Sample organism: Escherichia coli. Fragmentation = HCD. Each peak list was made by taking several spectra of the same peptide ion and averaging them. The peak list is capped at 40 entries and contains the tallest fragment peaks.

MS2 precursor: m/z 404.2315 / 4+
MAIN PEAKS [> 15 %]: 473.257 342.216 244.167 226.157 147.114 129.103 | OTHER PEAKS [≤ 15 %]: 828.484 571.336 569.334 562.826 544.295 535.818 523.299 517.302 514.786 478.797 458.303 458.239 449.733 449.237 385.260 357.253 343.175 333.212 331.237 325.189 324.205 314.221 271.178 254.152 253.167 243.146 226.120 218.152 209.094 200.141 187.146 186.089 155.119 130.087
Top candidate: KAAAMANKELQTIPK, 99%
PTMs: none
Formula: C70H124N20O21S
Share of listed intensity explained: 84%
Protein: Aspartate ammonia-lyase (aspA, P0AC38)
Taxon: Escherichia coli
Peak labels: {"129.103": "y1-H2O", "130.087": "y1-NH3", "147.114": "y1", "186.089": "int AN", "200.141": "b2", "226.157": "y2-H2O", "243.146": "int NK", "244.167": "y2", "253.167": "b3-H2O", "254.152": "b3-NH3", "271.178": "b3", "314.221": "a4", "324.205": "b4-H2O", "325.189": "b4-NH3", "342.216": "b4", "357.253": "y3", "449.237": "b9-H2O 2+", "449.733": "b9-NH3 2+", "458.239": "b9 2+", "458.303": "y4", "473.257": "b5", "478.797": "y8 2+", "514.786": "b10 2+", "535.818": "y9 2+", "544.295": "b6", "562.826": "y10-NH3 2+", "569.334": "y5-NH3", "571.336": "y10 2+", "828.484": "y7"}